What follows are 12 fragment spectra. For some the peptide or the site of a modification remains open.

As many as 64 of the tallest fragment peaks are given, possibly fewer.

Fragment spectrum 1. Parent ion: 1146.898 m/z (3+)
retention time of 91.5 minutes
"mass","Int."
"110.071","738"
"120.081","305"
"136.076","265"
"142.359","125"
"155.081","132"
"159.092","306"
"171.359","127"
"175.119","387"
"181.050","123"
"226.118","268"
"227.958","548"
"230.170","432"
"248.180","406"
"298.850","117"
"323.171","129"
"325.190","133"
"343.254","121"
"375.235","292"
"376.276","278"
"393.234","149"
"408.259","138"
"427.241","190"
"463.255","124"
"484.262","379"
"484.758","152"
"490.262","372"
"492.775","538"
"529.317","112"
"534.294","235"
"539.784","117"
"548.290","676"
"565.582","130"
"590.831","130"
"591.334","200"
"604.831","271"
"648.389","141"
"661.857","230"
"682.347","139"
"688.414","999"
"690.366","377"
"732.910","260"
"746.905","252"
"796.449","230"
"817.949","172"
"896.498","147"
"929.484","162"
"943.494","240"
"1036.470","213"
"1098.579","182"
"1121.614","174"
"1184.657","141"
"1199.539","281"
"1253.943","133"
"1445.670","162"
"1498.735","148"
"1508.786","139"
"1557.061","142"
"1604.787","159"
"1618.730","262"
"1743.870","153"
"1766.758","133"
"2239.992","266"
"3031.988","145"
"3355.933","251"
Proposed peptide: (+229.16)-ITGTGHGNQINGIAAWGDFVYTC(+57.02)GIDDSLR selected as M+1 [near certain, 99%]
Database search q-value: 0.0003
Observed mass: 3437.672 Da (M+1 peak)
Stretches of unproven order: T2-H6, W16-D18, F19-V20, T22-D26, S28-L29
Peaks accounted for: 110.071 is imm. H, 120.081 is imm. F, 136.076 is imm. Y, 159.092 is imm. W, 175.119 is y1, 230.170 is cleaved tag, 343.254 is b1, 375.235 is y3, 427.241 is b7(2+), 484.262 is b8(2+), 490.262 is y4, 539.784 is b9-NH3(2+), 548.290 is b9(2+), 604.831 is b10(2+), 661.857 is b11(2+), 690.366 is b12(2+), 746.905 is b13(2+), 796.449 is b6, 817.949 is b15(2+), 1036.470 is y9, 1199.539 is y10, 1445.670 is y12

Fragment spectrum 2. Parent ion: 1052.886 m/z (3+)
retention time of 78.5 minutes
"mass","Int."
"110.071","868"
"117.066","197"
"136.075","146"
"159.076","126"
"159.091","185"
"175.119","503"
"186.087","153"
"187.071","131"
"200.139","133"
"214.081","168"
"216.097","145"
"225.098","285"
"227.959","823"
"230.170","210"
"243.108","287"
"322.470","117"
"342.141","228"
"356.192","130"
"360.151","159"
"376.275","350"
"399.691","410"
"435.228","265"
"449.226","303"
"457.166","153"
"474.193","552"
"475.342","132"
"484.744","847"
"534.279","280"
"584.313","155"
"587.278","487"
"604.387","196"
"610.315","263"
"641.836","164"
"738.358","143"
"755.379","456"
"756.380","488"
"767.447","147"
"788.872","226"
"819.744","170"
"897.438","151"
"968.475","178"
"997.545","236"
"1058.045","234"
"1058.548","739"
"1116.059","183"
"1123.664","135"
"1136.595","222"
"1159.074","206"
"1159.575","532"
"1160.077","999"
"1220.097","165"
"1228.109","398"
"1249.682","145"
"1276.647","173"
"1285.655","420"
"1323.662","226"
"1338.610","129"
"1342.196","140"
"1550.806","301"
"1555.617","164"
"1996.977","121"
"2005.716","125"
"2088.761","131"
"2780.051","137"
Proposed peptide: (+229.16)-QDHMGVAVVNIPLNNYYTEYEVK(+229.16) selected as M+2 [very likely, 95%]
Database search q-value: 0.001
Observed mass: 3155.636 Da (M+2 peak)
Stretches of unproven order: Q1-H3, M4-G5, V9-N15, T18-E19
Peaks accounted for: 110.071 is imm. H, 136.075 is imm. Y, 230.170 is cleaved tag, 376.275 is y1, 399.691 is b5(2+), 449.226 is b6(2+), 475.342 is y2, 484.744 is b7(2+), 534.279 is b8(2+), 604.387 is y3, 610.315 is b3, 767.447 is y4, 897.438 is b6, 968.475 is b7, 997.545 is y6, 1323.662 is y8

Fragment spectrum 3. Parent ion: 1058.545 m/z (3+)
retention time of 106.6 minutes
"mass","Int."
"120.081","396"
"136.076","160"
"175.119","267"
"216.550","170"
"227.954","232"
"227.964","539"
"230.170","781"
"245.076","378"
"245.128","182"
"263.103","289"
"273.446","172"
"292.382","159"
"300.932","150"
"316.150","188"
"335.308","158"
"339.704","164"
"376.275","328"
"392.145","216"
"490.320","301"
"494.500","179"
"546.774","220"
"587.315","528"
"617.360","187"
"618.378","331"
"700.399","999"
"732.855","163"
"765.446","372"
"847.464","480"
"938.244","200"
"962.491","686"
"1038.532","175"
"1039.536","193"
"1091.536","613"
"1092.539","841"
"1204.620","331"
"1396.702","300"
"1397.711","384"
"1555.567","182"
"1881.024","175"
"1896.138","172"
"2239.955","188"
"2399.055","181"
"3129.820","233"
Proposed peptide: (+229.16)-GWNIFDELEVTELPFNGSEFQNK(+229.16) selected as M+2 [very likely, 95%]
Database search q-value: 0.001
Species: Drosophila melanogaster
Observed mass: 3172.613 Da (M+2 peak)
Stretches of unproven order: G1-N3, E9-L13, P14-N16, G17-E19
Peaks accounted for: 120.081 is imm. F, 230.170 is cleaved tag, 245.076 is int(DE), 245.128 is int(PF), 263.103 is int(FD), 376.275 is y1, 392.145 is int(FDE), 490.320 is y2, 587.315 is b3, 618.378 is y3, 700.399 is b4, 765.446 is y4, 847.464 is b5, 962.491 is b6, 1038.532 is y7, 1039.536 is y7 iso1, 1091.536 is b7, 1092.539 is b7 iso1, 1204.620 is b8, 1396.702 is y10, 1397.711 is y10 iso1

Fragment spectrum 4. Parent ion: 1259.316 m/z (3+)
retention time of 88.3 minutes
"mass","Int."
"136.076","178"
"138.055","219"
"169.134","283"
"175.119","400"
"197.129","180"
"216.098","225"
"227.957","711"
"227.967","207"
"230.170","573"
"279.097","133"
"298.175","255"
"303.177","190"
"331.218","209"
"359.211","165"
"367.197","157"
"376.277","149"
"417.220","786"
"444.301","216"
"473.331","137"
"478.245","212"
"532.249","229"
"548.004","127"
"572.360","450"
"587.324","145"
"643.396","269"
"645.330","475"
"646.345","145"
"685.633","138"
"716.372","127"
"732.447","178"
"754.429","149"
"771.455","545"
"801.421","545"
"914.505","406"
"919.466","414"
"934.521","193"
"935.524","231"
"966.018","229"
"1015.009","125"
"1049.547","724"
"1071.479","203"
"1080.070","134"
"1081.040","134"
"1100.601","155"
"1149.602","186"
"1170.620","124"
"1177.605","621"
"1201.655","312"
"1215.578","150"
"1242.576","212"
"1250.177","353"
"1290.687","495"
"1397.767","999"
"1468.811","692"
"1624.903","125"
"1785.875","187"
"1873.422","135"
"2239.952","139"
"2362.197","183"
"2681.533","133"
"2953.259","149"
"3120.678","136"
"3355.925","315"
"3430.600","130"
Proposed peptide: (+229.16)-TIQAQYDQLGGTSQVSDEGVAPVTSVIGVLDNQR selected as M+1 [very likely, 95%]
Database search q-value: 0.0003
Species: Drosophila melanogaster
Observed mass: 3774.926 Da (M+1 peak)
Stretches of unproven order: G10-E18, G19-V20, P22-V23, S25-V26, G28-V29
Peaks accounted for: 136.076 is imm. Y, 169.134 is int(PV-CO), 175.119 is y1, 197.129 is int(PV), 216.098 is int(SQ), 230.170 is cleaved tag, 279.097 is int(YD), 298.175 is int(PVT), 303.177 is y2, 331.218 is b1, 417.220 is y3, 444.301 is b2, 532.249 is y4, 572.360 is b3, 643.396 is b4, 645.330 is y5, 754.429 is b5-NH3, 771.455 is b5, 801.421 is y7, 914.505 is y8, 934.521 is b6, 935.524 is b6 iso1, 1049.547 is b7, 1100.601 is y10, 1149.602 is a8, 1177.605 is b8, 1201.655 is y11, 1290.687 is b9, 1397.767 is y13, 1468.811 is y14, 1624.903 is y16

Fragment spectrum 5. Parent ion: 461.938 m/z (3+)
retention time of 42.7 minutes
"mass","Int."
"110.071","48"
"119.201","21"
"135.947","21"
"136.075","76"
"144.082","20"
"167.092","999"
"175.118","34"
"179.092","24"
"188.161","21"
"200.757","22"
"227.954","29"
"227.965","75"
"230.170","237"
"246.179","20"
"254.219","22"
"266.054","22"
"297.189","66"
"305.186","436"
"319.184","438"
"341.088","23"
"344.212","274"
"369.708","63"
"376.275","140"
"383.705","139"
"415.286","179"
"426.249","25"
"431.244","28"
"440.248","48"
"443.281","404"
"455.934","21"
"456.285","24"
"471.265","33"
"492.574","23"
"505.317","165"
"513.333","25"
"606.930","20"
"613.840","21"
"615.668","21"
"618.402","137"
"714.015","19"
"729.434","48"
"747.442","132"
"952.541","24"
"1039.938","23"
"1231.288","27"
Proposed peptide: (+229.16)-NVH(+57.02)ELEK(+229.16) [very likely, 90%]
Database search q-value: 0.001
Species: Drosophila melanogaster
Observed mass: 1382.792 Da
Stretches of unproven order: none
Peaks accounted for: 110.071 is imm. H, 230.170 is cleaved tag, 319.184 is b3(2+), 344.212 is b1, 376.275 is y1, 383.705 is b4(2+), 415.286 is a2, 426.249 is b2-NH3, 431.244 is b5-H2O(2+), 440.248 is b5(2+), 443.281 is b2, 455.934 is precursor-H2O(3+), 471.265 is y5(2+), 505.317 is y2, 618.402 is y3, 729.434 is y4-H2O, 747.442 is y4

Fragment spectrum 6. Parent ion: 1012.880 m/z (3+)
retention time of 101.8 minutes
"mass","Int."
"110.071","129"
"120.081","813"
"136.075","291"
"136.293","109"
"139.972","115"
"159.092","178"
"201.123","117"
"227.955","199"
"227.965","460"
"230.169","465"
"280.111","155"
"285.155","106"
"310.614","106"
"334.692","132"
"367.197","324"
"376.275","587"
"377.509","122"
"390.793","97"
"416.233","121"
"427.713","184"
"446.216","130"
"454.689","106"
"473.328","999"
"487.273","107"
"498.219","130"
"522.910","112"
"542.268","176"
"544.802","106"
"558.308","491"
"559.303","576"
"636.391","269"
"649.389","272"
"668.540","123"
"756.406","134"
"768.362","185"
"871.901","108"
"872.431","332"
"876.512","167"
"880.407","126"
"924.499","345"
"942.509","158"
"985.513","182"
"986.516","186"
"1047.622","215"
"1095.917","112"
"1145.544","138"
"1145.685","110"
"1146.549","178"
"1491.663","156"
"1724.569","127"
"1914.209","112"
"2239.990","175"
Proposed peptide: (+229.16)-NSQPSEIC(+57.02)FNQLELVGLNIC(+57.02)IK(+229.16) selected as M+2 [very likely, 85%]
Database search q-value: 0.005
Observed mass: 3035.618 Da (M+2 peak)
Stretches of unproven order: N1-Q3, P4-E6, F9-L14, V15-L17, N18-I19, C20-I21
Peaks accounted for: 120.081 is imm. F, 230.169 is cleaved tag, 285.155 is int(GLN), 376.275 is y1, 559.303 is b3, 649.389 is y3, 872.431 is b6, 876.512 is y5, 985.513 is b7, 986.516 is b7 iso1, 1145.544 is b8, 1145.685 is y8, 1146.549 is b8 iso1

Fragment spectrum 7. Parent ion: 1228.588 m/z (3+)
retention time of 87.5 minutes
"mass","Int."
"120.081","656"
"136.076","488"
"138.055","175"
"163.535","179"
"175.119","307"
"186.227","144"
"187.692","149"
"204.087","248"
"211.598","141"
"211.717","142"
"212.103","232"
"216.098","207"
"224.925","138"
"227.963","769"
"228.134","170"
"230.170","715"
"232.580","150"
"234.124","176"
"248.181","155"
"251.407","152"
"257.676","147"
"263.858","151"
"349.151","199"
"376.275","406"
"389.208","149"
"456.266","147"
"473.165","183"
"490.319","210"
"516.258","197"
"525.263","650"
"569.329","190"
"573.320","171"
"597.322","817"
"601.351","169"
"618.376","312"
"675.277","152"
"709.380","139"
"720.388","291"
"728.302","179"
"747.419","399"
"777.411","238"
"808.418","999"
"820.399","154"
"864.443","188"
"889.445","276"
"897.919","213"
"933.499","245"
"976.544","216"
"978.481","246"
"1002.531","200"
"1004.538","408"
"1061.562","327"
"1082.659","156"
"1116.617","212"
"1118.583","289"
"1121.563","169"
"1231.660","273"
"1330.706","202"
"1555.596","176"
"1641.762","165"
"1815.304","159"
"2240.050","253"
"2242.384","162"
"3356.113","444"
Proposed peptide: (+229.16)-FGYPNPVNYNDNELFC(+57.02)GGYAVQWEQNK(+229.16) selected as M+2 [likely, 70%]; alternatively (+229.16)-FGYPNPVNYN(+0.98)DNELFC(+57.02)GGYAVQWEQNK(+229.16) selected as M+1 [long shot, 10%]; alternatively (+229.16)-FGYPNPVNYNDN(+0.98)ELFC(+57.02)GGYAVQWEQNK(+229.16) selected as M+1 [long shot, 10%]
The 1 Da shift has two readings: isotope or deamidation.
Observed mass: 3682.742 Da (M+2 peak)
Peaks accounted for (top candidate): 120.081 is imm. F, 136.076 is imm. Y, 230.170 is cleaved tag, 349.151 is int(GGYA), 376.275 is y1, 473.165 is int(NDNE), 490.319 is y2, 569.329 is a3, 597.322 is b3, 601.351 is y3-NH3, 618.376 is y3, 747.419 is y4, 808.418 is b5, 933.499 is y5, 976.544 is a7, 1004.538 is b7, 1061.562 is y6, 1118.583 is b8, 1231.660 is y8

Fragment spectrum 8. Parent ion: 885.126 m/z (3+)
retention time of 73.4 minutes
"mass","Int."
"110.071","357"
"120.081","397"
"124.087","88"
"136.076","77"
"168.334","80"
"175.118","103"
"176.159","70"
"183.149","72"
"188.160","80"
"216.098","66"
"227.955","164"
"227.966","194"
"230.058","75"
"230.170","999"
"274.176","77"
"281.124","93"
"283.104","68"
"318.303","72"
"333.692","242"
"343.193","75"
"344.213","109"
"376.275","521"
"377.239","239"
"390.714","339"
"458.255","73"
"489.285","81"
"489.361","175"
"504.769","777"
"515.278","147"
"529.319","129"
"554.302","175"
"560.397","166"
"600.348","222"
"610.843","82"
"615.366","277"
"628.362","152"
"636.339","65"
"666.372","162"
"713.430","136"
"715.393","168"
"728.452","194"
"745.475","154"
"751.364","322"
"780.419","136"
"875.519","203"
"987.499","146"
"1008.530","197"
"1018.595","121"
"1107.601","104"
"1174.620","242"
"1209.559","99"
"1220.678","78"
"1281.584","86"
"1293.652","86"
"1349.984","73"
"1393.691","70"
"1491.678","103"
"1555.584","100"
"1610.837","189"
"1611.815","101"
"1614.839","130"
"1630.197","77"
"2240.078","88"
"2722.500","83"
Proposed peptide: (+229.16)-NNGISSGQFSGSLPNSYLPTNLR selected as M+1 [very likely, 90%]
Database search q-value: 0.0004
Species: Drosophila melanogaster
Observed mass: 2652.356 Da (M+1 peak)
Stretches of unproven order: S6-Q8, F9-L13, P14-Y17, P19-L22
Peaks accounted for: 120.081 is imm. F, 136.076 is imm. Y, 175.118 is y1, 230.170 is cleaved tag, 344.213 is b1, 458.255 is b2, 515.278 is b3, 600.348 is y5, 628.362 is b4, 713.430 is y6, 715.393 is b5, 987.499 is b8, 1174.620 is y10

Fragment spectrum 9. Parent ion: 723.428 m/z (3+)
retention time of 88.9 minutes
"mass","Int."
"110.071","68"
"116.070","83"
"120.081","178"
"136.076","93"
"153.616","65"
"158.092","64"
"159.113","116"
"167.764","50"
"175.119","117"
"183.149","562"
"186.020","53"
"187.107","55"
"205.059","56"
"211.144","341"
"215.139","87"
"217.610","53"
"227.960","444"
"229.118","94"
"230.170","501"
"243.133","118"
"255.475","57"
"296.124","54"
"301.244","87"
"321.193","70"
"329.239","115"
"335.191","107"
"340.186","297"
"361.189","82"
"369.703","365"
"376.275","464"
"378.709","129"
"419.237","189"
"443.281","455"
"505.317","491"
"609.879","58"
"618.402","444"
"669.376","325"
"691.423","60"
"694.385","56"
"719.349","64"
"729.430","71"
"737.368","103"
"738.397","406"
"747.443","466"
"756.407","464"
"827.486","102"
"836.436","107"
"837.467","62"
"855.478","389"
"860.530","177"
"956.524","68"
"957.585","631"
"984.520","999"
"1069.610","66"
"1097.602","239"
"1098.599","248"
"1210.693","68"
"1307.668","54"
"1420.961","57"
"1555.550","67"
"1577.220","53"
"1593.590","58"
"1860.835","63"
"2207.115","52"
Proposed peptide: (+229.16)-VNPESVELLPLEIEK(+229.16) selected as M+1 [near certain, 99%]
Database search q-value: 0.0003
Observed mass: 2167.262 Da (M+1 peak)
Stretches of unproven order: P3-E4
Peaks accounted for: 159.113 is int(SV-CO), 183.149 is int(LP-CO), 187.107 is int(SV), 211.144 is int(LP), 215.139 is int(EL-CO), 229.118 is int(VE), 230.170 is cleaved tag, 243.133 is int(EL), 301.244 is a1, 329.239 is b1, 340.186 is int(PLE), 376.275 is y1, 443.281 is b2, 505.317 is y2, 618.402 is y3, 669.376 is b4, 729.430 is y4-H2O, 738.397 is b5-H2O, 747.443 is y4, 756.407 is b5, 827.486 is a6, 837.467 is b6-H2O, 855.478 is b6, 860.530 is y5, 956.524 is a7, 957.585 is y6, 984.520 is b7, 1069.610 is a8, 1097.602 is b8, 1098.599 is b8 iso1, 1210.693 is b9

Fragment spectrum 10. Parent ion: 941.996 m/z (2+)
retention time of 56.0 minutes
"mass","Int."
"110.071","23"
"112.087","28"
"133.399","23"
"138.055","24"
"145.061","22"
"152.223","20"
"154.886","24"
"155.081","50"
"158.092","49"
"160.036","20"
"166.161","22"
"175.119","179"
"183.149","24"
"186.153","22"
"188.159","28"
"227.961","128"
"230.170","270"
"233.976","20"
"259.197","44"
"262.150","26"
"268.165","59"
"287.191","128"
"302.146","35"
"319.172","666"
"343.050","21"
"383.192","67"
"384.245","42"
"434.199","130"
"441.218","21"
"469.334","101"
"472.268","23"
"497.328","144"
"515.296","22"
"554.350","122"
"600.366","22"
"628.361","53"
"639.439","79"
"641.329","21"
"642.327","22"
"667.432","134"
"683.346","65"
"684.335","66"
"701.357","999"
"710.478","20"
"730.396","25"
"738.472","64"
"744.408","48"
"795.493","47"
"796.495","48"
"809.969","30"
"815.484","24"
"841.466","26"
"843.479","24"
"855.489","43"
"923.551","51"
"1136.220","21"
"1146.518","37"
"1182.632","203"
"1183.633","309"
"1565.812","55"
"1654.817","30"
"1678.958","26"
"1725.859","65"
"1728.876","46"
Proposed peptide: (+229.16)-GPIGLAGQSGDPGLN(+0.98)GSR [very likely, 90%]
Observed mass: 1881.977 Da
Stretches of unproven order: S9-D11, P12-L14
Peaks accounted for: 112.087 is imm. R-NH3, 145.061 is int(SG), 155.081 is int(PG), 158.092 is y1-NH3, 175.119 is y1, 230.170 is cleaved tag, 259.197 is a1, 262.150 is y2, 268.165 is int(PIG), 287.191 is b1, 302.146 is y3-NH3, 319.172 is y3, 383.192 is int(DPGL), 384.245 is b2, 434.199 is y4, 469.334 is a3, 497.328 is b3, 554.350 is b4, 639.439 is a5, 667.432 is b5, 683.346 is y7-H2O, 684.335 is y7-NH3, 701.357 is y7, 710.478 is a6, 738.472 is b6, 795.493 is b7, 796.495 is b7 iso1, 923.551 is b8, 1182.632 is b11

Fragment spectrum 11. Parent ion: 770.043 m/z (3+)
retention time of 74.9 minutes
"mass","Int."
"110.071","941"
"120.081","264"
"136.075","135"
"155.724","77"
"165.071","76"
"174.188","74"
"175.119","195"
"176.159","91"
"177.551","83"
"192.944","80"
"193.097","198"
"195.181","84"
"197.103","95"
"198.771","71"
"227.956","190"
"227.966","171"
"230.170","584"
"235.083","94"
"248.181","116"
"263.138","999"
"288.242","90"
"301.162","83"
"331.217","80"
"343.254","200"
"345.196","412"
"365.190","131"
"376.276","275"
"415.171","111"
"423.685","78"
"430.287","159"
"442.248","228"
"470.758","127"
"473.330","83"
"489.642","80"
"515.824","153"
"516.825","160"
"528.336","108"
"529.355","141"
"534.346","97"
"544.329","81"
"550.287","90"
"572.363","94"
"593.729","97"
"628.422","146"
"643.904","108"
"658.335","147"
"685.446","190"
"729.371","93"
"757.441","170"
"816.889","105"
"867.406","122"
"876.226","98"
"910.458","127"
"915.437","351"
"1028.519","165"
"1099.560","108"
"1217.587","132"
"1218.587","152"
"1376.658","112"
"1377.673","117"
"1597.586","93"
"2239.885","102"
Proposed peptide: (+229.16)-N(+0.98)GQAGAADLAYNHYGLAQPF [very likely, 90%]
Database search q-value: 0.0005
Observed mass: 2307.107 Da
Stretches of unproven order: G2-G5, A7-D8, Y11-N12, H13-G15, L16-Q18, P19-F20
Peaks accounted for: 110.071 is imm. H, 120.081 is imm. F, 136.075 is imm. Y, 230.170 is cleaved tag, 263.138 is y2, 345.196 is b1, 415.171 is int(YNH), 658.335 is b5, 729.371 is b6, 816.889 is y15-H2O(2+), 867.406 is b15(2+), 915.437 is b8, 1028.519 is b9, 1099.560 is b10, 1376.658 is b12, 1377.673 is b12 iso1

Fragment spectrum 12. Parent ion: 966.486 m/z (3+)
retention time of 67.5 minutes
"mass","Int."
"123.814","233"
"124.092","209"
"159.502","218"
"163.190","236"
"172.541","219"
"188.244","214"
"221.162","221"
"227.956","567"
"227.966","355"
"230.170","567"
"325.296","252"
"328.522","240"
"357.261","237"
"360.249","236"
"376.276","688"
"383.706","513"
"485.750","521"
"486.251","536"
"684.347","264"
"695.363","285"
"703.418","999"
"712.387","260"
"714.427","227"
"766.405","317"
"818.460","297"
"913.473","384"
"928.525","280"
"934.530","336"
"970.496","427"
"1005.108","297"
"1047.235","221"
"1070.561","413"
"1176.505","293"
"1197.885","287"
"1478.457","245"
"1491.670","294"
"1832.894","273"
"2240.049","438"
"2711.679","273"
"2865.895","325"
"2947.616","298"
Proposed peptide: (+229.16)-HAQEAFGVTSTC(+57.02)GGLDAFNPETK(+229.16) selected as M+2 [very likely, 90%]
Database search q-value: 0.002
Species: Drosophila melanogaster
Observed mass: 2896.436 Da (M+2 peak)
Stretches of unproven order: H1-E4, V8-N19, P20-T22
Peaks accounted for: 230.170 is cleaved tag, 376.276 is y1, 383.706 is b5(2+), 485.750 is b7(2+), 486.251 is b7(2+) iso1, 695.363 is b4, 703.418 is y4, 766.405 is b5, 913.473 is b6, 970.496 is b7

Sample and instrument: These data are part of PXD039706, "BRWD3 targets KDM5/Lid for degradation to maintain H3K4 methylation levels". The sample was prepared from Drosophila melanogaster. Protease used: trypsin. Instrument and fragmentation method: Orbitrap Fusion, HCD.